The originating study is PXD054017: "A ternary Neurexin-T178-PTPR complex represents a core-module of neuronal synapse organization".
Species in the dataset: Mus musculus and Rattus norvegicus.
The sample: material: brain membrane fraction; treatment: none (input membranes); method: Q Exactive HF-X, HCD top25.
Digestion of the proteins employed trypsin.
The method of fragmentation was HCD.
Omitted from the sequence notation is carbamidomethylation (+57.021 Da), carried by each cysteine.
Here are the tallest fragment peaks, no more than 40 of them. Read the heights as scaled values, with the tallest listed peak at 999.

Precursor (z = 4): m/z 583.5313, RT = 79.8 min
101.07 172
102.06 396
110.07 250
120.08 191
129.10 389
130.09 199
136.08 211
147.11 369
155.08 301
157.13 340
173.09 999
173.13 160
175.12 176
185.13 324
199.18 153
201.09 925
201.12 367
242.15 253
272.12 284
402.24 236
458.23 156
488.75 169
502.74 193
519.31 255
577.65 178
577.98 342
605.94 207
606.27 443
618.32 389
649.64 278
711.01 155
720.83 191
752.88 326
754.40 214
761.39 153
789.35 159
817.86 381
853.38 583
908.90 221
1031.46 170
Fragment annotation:
  147.11 y1
  488.75 y8++
  720.83 y12++
  789.35 y13++
  817.86 y14++
  853.38 y15++
  649.64 y17+++
  711.01 y19+++
  201.09 b2
  272.12 b3
  754.40 b8
  129.10 y1-H2O
  130.09 y1-NH3
  908.90 y16-NH3++
  173.09 a2
  157.13 internal AL-CO
  185.13 internal AL
  242.15 internal LQ
  101.07 immonium Q
  102.06 immonium E
  110.07 immonium H
  136.08 immonium Y
Possible peptides:
1) AEALLQAGHYDADAIRECAEK - probable, 90%
Error: -0.0 ppm
Neutral mass: 2330.096 Da
Order not fixed by the main ion series: A1-E2, L5-Q6, Y10-D13, A14-E20